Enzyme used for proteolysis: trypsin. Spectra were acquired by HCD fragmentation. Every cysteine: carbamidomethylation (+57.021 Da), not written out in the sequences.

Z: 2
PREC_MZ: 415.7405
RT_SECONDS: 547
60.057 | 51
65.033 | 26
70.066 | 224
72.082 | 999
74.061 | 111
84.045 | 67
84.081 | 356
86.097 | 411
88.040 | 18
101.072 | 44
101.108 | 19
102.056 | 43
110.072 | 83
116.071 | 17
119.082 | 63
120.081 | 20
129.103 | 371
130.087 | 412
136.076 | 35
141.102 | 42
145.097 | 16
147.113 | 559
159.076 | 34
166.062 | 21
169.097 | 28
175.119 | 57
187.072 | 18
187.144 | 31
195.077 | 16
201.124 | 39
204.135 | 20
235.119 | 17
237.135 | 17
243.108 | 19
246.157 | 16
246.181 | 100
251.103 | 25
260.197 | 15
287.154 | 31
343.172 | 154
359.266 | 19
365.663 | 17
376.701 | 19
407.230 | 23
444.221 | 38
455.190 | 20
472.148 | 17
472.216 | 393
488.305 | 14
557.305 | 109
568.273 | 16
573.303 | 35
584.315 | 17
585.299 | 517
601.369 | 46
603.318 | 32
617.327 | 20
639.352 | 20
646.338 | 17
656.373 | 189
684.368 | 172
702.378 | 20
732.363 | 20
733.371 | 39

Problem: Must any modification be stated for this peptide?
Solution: No, there is none to report.

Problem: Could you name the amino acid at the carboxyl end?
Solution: Lysine, symbol K.

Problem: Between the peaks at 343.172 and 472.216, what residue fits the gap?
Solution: A gap of 129.044 fits glutamate (E), residue mass 129.043.

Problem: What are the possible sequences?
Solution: RADELVK
Confidence: very likely

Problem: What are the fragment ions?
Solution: 147.113 -> y1, 246.181 -> y2, 359.266 -> y3, 488.305 -> y4, 343.172 -> b3, 472.216 -> b4, 585.299 -> b5, 684.368 -> b6, 129.103 -> y1-H2O, 130.087 -> y1-NH3, 455.190 -> b4-NH3, 568.273 -> b5-NH3, 444.221 -> a4, 557.305 -> a5, 656.373 -> a6, 407.230 -> p-NH3++, 159.076 -> internal-AD-CO, 187.072 -> internal-AD, 72.082 -> imm. V, 84.045 -> imm. E-H2O, 84.081 -> imm. K-NH3, 86.097 -> imm. L/I, 88.040 -> imm. D, 101.108 -> imm. K, 102.056 -> imm. E

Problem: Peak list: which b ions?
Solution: b3, b4, b5 and b6.